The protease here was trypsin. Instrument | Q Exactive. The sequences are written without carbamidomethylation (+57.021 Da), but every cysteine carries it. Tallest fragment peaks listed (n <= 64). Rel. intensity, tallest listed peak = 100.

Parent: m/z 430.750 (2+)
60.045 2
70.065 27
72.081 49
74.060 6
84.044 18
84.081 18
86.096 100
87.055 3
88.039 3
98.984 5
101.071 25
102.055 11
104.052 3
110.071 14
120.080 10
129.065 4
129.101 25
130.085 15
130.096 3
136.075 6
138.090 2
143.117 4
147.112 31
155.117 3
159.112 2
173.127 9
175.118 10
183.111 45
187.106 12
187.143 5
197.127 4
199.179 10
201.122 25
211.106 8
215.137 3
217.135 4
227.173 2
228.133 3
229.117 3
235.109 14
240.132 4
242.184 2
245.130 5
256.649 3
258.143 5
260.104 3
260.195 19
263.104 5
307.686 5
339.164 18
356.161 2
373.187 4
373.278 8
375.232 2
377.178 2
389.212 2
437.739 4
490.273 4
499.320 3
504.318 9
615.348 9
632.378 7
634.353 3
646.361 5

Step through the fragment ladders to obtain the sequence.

The precursor appears at m/z 430.750 with charge 2+; its neutral mass is 859.485 Da.

Take water plus a proton (19.018) as the start and read the y series from the C-terminus:
y1 147.112: +128.094 = K
y2 260.195: +113.083 = L/I
y3 373.278: +113.083 = L/I
y4 504.318: +131.040 = M
y5 632.378: +128.060 = Q
Subtracting the last y ion from MH+: 228.11 = a gap that may be D + L/I, or E + V (this step gives no order)

Combined: [gap 228.11]QMLLK. These steps give only the mass of each gap. I and L are not distinguished.

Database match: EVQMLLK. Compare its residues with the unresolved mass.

228.11: EV, 228.111 by calculation
The peptide's calculated mass is 859.484 Da.

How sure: 0.99
Peak identities:
72.081  immonium V
84.044  immonium E-H2O
84.081  immonium K-NH3
86.096  immonium L/I
101.071  immonium Q
102.055  a1
104.052  immonium M
129.101  y1-H2O
130.085  y1-NH3
147.112  y1
199.179  internal LL-CO
201.122  a2
211.106  b2-H2O
217.135  internal ML-CO
227.173  internal LL
228.133  internal VQ
229.117  b2
242.184  y2-H2O
245.130  internal ML
260.104  internal QM
260.195  y2
339.164  b3-H2O
373.187  internal QML
373.278  y3
504.318  y4
615.348  y5-NH3
632.378  y5